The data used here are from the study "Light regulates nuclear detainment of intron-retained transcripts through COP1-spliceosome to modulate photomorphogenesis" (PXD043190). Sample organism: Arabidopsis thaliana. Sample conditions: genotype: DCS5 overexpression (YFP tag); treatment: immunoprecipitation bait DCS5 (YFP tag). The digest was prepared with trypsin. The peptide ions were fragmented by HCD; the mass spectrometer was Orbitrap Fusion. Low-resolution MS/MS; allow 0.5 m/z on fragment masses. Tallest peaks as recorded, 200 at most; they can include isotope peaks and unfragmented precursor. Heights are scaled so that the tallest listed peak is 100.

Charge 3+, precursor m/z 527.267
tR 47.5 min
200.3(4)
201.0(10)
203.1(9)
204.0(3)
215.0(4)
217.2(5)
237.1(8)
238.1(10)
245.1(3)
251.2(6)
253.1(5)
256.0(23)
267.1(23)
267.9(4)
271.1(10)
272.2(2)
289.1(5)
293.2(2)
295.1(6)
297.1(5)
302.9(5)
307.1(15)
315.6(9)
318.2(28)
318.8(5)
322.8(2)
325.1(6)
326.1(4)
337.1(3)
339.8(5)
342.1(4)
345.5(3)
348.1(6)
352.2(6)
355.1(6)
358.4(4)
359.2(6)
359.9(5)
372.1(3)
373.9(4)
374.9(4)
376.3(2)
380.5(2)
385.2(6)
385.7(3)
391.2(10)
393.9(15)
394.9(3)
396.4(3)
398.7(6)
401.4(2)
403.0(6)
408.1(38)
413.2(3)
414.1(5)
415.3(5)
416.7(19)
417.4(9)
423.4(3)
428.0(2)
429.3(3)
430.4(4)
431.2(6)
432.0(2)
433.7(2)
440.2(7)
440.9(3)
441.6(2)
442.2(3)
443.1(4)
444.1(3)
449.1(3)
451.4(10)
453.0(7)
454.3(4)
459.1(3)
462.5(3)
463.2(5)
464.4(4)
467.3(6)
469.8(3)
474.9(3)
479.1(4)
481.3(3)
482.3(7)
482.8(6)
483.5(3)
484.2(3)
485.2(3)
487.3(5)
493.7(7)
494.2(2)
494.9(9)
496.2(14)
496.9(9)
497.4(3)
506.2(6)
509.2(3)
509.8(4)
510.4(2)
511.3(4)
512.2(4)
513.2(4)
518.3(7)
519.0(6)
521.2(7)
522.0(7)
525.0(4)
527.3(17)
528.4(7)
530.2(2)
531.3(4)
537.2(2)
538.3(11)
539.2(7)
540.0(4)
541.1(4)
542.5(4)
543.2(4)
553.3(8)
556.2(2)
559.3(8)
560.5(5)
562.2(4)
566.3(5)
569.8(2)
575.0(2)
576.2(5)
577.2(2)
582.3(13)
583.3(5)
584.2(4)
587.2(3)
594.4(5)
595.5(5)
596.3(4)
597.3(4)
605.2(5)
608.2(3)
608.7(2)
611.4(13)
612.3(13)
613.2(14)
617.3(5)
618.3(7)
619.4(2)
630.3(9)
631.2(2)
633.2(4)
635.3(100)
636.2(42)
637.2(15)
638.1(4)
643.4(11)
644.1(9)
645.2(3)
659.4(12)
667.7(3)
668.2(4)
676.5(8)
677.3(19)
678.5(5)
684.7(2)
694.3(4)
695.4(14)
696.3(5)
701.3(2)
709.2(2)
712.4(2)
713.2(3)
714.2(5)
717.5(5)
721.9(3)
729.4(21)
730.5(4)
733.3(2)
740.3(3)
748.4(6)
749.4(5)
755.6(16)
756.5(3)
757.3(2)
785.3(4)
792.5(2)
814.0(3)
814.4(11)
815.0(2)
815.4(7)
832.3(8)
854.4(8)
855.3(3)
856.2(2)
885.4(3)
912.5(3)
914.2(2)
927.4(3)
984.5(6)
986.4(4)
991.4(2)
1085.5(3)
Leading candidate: EVHDLTHLPFSER, 0.99
Modified residues: none | Formula: C70H106N20O22 | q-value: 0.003 | Residues the ladder does not order: E1-V2, H3-T6, S11-R13
Fragment assignments: 391.2: y3 | 538.3: y4 | 635.3: y5 | 318.2: y5++ | 748.4: y6 | 676.5: y11++ | 451.4: y11+++ | 695.4: b6 | 832.3: b7 | 416.7: b7++ | 814.4: b7-H2O | 201.0: a2 | 636.2: y5 iso1 | 696.3: b6 iso1